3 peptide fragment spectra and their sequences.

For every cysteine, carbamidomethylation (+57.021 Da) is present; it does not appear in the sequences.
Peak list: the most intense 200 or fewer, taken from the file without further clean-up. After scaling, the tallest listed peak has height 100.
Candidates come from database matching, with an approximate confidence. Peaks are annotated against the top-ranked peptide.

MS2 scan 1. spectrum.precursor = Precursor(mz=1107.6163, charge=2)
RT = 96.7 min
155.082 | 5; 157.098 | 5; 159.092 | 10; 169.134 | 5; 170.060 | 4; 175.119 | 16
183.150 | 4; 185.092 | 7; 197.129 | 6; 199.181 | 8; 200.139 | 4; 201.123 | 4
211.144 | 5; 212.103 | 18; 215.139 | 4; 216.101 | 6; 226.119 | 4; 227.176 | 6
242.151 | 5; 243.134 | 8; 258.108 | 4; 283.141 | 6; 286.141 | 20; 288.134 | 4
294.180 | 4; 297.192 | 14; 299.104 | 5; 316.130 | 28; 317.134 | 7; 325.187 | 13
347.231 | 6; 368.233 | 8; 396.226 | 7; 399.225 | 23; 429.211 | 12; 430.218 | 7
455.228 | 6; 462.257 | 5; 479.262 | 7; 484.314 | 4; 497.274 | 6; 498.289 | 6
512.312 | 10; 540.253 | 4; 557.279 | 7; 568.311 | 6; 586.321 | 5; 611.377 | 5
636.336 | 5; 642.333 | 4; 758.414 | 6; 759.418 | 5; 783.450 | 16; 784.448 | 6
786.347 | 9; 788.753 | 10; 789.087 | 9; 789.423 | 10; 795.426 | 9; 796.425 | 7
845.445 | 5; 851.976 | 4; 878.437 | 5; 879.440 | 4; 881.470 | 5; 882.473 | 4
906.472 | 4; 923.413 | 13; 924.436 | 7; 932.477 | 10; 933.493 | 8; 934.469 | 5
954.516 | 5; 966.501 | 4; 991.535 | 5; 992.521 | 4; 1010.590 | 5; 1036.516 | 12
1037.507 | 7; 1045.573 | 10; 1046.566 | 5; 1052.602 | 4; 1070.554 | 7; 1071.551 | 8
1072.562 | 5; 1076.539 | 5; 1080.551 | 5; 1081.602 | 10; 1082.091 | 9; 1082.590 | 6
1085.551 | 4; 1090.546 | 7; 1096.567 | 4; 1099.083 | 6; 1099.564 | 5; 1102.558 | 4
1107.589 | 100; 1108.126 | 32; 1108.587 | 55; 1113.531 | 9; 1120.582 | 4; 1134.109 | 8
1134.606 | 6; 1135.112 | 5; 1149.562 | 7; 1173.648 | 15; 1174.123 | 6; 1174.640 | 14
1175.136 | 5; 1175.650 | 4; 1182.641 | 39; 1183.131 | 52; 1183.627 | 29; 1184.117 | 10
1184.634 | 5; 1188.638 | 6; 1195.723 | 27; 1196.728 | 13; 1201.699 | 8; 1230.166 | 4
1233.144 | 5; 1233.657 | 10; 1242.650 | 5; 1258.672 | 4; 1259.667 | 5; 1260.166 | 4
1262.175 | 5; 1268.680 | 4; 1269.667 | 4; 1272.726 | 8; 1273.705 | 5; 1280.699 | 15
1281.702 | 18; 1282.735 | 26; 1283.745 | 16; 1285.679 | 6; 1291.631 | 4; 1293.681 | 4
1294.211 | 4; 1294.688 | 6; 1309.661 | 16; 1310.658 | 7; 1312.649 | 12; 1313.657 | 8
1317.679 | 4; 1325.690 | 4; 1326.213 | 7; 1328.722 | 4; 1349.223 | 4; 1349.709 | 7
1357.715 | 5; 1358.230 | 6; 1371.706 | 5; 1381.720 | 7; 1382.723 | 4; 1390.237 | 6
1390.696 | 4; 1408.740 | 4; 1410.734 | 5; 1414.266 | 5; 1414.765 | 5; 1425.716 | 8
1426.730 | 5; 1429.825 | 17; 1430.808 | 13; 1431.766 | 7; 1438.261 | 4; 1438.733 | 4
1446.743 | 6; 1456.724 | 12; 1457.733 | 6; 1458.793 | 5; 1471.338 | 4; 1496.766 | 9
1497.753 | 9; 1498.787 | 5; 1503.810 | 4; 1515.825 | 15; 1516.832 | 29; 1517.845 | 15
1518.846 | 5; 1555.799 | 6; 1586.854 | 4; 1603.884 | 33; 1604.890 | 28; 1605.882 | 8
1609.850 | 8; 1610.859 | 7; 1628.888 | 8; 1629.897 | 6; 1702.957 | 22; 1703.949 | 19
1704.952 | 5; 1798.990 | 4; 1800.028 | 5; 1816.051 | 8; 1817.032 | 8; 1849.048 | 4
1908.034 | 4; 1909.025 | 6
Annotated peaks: b2-H2O (155.08), immonium W (159.09), y2-H2O (200.14), y2-NH3 (201.12), b3-H2O (226.12), b6-H2O (455.23), b7-H2O (568.31), b7 (586.32), y14 2+ (758.41), y7 (783.45), y7 M+1 (784.45), y10 (1010.59), precursor-NH3 2+ (1099.08), y11 (1173.65), y12 (1272.73), b15 (1431.77), y13 (1458.79), y14-NH3 (1498.79), y14 (1515.83), y15 (1628.89), y15 M+1 (1629.90), y17 (1798.99)
Top hit: TAATAGIIGWVYGGIPAFIHAK 0.90

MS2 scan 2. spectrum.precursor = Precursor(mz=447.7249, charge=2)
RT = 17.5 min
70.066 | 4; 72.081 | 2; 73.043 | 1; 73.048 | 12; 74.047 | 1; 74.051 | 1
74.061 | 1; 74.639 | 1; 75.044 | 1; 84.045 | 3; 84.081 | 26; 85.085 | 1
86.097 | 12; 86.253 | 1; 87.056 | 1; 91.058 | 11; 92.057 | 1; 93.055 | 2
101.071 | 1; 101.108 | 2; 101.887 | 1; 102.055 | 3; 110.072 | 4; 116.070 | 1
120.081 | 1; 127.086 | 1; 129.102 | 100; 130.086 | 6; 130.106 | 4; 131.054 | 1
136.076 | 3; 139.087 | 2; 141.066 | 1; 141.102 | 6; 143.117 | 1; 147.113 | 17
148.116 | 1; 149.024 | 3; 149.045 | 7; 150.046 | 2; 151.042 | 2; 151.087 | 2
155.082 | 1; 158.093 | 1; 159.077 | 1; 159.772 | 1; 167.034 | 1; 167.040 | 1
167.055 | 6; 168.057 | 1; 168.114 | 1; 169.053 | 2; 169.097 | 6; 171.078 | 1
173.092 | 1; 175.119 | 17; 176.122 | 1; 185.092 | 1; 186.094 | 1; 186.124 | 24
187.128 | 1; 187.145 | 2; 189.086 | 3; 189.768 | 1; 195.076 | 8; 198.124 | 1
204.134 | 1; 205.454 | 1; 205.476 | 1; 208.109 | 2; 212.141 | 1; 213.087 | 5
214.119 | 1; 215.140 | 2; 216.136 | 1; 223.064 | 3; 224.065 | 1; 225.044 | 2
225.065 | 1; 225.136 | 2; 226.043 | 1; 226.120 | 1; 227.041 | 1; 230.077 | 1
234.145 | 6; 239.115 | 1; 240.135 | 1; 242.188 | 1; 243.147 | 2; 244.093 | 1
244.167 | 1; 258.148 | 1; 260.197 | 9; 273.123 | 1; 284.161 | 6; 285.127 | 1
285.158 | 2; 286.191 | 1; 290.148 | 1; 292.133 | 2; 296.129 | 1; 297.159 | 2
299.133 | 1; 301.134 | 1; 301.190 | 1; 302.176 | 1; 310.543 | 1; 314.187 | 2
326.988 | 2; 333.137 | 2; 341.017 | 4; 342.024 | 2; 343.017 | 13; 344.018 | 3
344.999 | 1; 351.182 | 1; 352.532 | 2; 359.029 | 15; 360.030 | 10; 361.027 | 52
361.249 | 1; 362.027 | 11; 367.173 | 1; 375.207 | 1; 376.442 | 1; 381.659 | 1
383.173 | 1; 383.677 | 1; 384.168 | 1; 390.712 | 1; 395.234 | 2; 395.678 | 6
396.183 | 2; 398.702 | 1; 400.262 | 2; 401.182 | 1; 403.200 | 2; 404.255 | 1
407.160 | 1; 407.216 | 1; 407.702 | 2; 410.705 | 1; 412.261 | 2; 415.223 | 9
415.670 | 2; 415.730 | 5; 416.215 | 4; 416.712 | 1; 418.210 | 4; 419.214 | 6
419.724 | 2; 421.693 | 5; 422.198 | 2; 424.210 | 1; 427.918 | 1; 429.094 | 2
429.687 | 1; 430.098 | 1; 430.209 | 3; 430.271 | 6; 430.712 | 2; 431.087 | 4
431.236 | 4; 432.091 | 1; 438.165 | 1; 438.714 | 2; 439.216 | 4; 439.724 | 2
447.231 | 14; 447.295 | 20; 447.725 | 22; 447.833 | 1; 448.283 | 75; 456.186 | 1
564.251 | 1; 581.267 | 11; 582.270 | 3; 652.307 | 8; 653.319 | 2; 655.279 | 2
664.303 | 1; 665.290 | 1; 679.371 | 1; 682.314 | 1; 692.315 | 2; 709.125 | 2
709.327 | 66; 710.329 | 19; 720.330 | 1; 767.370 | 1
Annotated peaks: immonium Q-NH3 (84.05), immonium K-NH3 (84.08), immonium K-NH3 M+1 (85.09), immonium Q (101.07), immonium K (101.11), immonium Y (136.08), y1-NH3 (158.09), b2-H2O (168.11), b2-NH3 (169.10), y1 (175.12), y1 M+1 (176.12), b2 (186.12), b2 M+1 (187.13), b3-H2O (225.14), b3-NH3 (226.12), b3 (243.15), y2-NH3 (273.12), a4 (286.19), y2 (290.15), b4-NH3 (297.16), b4 (314.19), y3-NH3 (401.18), int YQD (407.16), y7-NH3 2+ (410.71), y3 (418.21), y7 2+ (419.21), precursor-H2O 2+ (438.71), precursor-NH3 2+ (439.22), precursor 2+ (447.73), y4-NH3 (564.25), y4 (581.27), y4 M+1 (582.27), y5 (652.31), y6 (709.33), y6 M+1 (710.33), b7 (720.33)
Top hit: GKGAYQDR 0.99

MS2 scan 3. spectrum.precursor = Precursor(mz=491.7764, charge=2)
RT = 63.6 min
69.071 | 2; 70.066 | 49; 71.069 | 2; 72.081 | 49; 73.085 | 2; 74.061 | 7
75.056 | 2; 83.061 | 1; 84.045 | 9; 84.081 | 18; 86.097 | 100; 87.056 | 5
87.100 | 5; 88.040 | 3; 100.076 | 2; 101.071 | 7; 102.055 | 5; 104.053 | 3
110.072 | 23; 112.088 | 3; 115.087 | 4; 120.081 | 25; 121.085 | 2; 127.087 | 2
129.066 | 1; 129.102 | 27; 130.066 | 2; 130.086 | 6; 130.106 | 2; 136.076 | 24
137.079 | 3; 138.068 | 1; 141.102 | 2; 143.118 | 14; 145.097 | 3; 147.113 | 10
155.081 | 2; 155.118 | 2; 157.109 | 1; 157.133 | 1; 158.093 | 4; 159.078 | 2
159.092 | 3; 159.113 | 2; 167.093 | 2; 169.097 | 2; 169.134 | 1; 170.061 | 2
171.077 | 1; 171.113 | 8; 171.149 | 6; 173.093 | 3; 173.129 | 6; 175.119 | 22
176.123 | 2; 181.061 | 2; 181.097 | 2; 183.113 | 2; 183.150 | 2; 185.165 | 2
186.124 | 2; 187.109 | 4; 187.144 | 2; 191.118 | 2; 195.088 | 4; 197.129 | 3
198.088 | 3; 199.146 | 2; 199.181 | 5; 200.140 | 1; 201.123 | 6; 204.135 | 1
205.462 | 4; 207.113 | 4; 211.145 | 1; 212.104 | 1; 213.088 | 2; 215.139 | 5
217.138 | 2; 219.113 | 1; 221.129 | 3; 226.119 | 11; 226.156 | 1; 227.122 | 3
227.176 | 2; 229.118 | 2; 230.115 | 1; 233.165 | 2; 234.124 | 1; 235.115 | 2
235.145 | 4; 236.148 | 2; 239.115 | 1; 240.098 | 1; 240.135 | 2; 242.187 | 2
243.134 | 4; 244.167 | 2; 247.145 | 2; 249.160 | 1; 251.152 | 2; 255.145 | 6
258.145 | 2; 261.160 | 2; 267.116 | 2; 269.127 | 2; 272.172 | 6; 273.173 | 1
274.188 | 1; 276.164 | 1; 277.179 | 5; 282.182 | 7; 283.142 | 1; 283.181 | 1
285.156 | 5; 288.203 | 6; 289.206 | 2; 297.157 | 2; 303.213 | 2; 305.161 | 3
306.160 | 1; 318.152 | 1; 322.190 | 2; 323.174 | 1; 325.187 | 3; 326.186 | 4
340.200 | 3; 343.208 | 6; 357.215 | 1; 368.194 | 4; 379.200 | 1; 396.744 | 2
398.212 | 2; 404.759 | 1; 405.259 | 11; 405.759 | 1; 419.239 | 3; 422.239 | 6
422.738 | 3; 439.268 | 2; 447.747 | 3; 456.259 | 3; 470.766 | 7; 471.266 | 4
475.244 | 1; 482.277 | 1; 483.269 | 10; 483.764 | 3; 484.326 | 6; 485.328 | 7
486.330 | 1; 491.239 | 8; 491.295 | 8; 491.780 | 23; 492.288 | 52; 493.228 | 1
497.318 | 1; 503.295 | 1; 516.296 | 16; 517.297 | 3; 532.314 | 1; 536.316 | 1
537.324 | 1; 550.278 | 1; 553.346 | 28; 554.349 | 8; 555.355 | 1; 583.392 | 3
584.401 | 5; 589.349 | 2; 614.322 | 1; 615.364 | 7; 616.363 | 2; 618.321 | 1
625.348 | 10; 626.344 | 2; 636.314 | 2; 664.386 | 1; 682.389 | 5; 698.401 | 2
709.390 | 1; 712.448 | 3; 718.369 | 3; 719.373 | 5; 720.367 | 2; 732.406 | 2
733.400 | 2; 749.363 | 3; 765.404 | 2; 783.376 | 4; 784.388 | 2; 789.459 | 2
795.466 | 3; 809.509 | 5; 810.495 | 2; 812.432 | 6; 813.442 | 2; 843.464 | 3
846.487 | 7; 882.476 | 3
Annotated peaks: immonium P (70.07), immonium P M+1 (71.07), immonium K-NH3 (84.08), immonium N (87.06), immonium R-NH3 (112.09), y1-H2O (157.11), y1-NH3 (158.09), y1 (175.12), y1 M+1 (176.12), b2-NH3 (183.11), b2 (200.14), y2-NH3 (255.15), y2 (272.17), y2 M+1 (273.17), b3-NH3 (297.16), y3-NH3 (326.19), y3 (343.21), b4-NH3 (368.19), b5 (456.26), precursor-NH3 2+ (483.27), y8-H2O (765.40)
Top hit: KANAAPSAPR 0.90

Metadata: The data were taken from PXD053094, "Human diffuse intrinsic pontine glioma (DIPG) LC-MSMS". The specimen is from Homo sapiens. Sample details: material: anti-Flag immunoprecipitate from whole-cell lysate; extract: Flag affinity pull-down, SDS-PAGE gel bands. The peptides result from digestion with trypsin. Mass spectrometer Q Exactive HF, fragmentation HCD.